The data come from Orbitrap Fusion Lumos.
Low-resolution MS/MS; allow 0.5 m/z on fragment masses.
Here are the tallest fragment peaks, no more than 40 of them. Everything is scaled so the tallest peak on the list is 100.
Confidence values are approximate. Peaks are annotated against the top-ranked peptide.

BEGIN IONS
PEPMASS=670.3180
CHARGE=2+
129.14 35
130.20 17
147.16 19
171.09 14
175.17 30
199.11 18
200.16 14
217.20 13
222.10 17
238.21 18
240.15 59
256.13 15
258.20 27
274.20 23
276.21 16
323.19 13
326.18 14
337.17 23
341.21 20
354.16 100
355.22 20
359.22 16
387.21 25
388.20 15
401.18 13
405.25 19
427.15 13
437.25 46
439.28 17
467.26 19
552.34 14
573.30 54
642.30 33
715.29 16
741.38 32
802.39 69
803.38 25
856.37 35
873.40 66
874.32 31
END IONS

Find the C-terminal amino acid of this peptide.
R, arginine.

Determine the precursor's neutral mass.
Mass (neutral) 1338.621 Da, computed as (m/z − 1.00728) × 2.

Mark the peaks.
354.16 = b3, 802.39 = y6, 873.40 = y7, 240.15 = b2, 437.25 = y3, 856.37 = y7-17, 874.32 = y7 isotope, 175.17 = y1, 803.38 = y6 isotope, 274.20 = y2, 337.17 = b3-17, 355.22 = b3 isotope, 467.26 = b4, 439.28 = a4, 222.10 = b2-18, 715.29 = y5, 256.13 = y2-18, 552.34 = y4, 326.18 = a3

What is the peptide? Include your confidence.
[Ammonia-loss]-QQNLASYDYVR, probability 0.99

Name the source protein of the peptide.
Plectin (Plec, Q9QXS1), residues 3778 to 3788.

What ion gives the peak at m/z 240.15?
m/z 240.15 is due to b2, that is, the first 2 residues (QQ), charge 1+.

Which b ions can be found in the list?
b2, b3 and b4.

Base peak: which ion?
m/z 354.16 is assigned as b3, that is, the first 3 residues (QQN), charge 1+.